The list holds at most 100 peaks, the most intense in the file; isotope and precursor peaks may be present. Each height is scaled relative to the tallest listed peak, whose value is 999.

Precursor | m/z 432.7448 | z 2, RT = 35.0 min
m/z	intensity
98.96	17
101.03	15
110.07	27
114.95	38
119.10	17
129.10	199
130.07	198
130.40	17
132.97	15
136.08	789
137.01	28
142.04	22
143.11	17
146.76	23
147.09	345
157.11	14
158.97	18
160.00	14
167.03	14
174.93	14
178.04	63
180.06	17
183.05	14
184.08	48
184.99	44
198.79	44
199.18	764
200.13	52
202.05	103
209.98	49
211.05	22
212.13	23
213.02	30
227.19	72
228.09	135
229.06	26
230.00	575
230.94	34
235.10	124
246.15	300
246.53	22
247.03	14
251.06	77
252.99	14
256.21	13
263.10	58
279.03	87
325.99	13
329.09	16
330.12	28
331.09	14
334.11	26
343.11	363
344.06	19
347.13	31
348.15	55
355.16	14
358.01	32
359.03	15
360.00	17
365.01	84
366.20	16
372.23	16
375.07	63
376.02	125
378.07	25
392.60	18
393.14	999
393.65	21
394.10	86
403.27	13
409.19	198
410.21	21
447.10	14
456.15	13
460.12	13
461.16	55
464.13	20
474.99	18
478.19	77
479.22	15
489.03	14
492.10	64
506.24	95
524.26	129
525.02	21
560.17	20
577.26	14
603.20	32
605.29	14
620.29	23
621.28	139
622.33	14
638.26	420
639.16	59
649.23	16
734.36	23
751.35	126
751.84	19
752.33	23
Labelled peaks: 147.09 = y1+, 246.15 = y2+, 409.19 = y3+, 524.26 = y4+, 638.26 = y5+, 751.35 = y6+, 227.19 = b2+, 129.10 = y1-H2O+, 228.09 = y2-H2O+, 506.24 = y4-H2O+, 620.29 = y5-H2O+, 621.28 = y5-NH3+, 734.36 = y6-NH3+, 199.18 = a2+, 136.08 = imm(Y), 410.21 = y3+ iso1, 622.33 = y5-NH3+ iso1, 639.16 = y5+ iso1
Peptide: LINDYVK - 90%
Elemental formula: C40H65N9O12; Monoisotopic mass: 863.4753 Da; Intensity explained: 45%; Bond coverage: 6 of 6; Residues the ladder does not order: none

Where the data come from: Proteins were digested with trypsin. Fragmentation type: HCD. Fragment masses are of low resolution, good to about 0.5 m/z.